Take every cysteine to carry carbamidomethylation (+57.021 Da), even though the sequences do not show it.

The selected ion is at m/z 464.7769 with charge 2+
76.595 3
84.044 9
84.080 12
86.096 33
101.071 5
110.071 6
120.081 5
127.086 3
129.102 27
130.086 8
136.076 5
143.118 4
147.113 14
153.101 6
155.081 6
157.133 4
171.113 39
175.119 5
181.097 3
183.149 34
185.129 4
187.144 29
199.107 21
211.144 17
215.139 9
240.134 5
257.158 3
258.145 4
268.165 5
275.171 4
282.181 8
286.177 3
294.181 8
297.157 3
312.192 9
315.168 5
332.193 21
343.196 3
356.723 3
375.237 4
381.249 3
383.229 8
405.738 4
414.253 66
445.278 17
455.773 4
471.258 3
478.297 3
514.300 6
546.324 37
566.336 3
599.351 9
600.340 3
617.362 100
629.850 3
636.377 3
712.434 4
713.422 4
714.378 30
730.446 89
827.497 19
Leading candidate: TPLATLGQK
Probability: 0.99
Modifications: none
Molecular formula: C41H73N11O13
Calculated monoisotopic mass: 927.5389 Da
Explained intensity: 87%
Cleavages seen: 8 of 8
Protein match: Nuclear factor NF3 (TGME49_260440, A0A125YQM3)
Protein positions: 271-279
Annotation:
76.595 3 ?
84.044 9 immonium Q-NH3
84.080 12 immonium K-NH3
86.096 33 immonium L/I
101.071 5 immonium Q
110.071 6 ?
120.081 5 ?
127.086 3 ?
129.102 27 y1-H2O
130.086 8 y1-NH3
136.076 5 ?
143.118 4 ?
147.113 14 y1
153.101 6 ?
155.081 6 ?
157.133 4 internal LA-CO
171.113 39 a2
175.119 5 ?
181.097 3 b2-H2O
183.149 34 internal PL-CO
185.129 4 internal LA
187.144 29 internal TL-CO
199.107 21 b2
211.144 17 internal PL
215.139 9 internal TL
240.134 5 ?
257.158 3 y2-H2O
258.145 4 y2-NH3
268.165 5 internal LAT-H2O
275.171 4 y2
282.181 8 internal PLA
286.177 3 internal LAT
294.181 8 b3-H2O
297.157 3 ?
312.192 9 b3
315.168 5 y3-NH3
332.193 21 y3
343.196 3 internal ATLG
356.723 3 y7-H2O²⁺
375.237 4 ?
381.249 3 ?
383.229 8 b4
405.738 4 y8-NH3²⁺
414.253 66 y8²⁺
445.278 17 y4
455.773 4 prec-H2O²⁺
471.258 3 ?
478.297 3 ?
514.300 6 ?
546.324 37 y5
566.336 3 ?
599.351 9 y6-H2O
600.340 3 y6-NH3
617.362 100 y6
629.850 3 ?
636.377 3 b7-H2O
712.434 4 y7-H2O
713.422 4 y7-NH3
714.378 30 ?
730.446 89 y7
827.497 19 y8

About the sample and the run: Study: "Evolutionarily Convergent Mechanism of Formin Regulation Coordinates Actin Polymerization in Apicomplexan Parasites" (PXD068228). The sample was sourced from Toxoplasma gondii ME49. Conditions of this sample: strain: ME49; extract: in-gel tryptic digest. The protease here was trypsin. Data were collected on Orbitrap Eclipse.